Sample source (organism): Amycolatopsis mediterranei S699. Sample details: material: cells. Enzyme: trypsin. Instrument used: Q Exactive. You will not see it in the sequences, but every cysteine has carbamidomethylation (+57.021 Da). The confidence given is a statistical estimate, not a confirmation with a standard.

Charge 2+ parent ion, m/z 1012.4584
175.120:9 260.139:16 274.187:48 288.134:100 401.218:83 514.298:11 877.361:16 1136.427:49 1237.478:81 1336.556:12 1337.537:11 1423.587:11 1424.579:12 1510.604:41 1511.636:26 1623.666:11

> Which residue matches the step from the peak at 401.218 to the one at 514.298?
The gap equals 113.080 and corresponds to leucine or isoleucine (L/I), which has a residue mass of 113.084.

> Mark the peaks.
175.12 (y1); 260.14 (a2); 274.19 (y2); 288.13 (b2); 401.22 (b3); 514.30 (b4); 877.36 (y7); 1136.43 (y10); 1237.48 (y11); 1336.56 (y12); 1423.59 (y13); 1424.58 (y13 13C); 1510.60 (y14); 1623.67 (y15)

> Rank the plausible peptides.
{"TWLLSSVTGSDDEDEDVR": "99%"}

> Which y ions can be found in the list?
y1, y2, y7, y10, y11, y12, y13, y14 and y15.

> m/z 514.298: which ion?
For m/z 514.298, the assignment is b4: the first 4 residues (TWLL), charge 1+.

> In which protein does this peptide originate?
DUF2185 domain-containing protein (RAM_47110, A0A9R0P7X9), residues 93 to 110.

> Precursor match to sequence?
Referenced to the computed m/z of 1012.4582, the error is +0.2 ppm.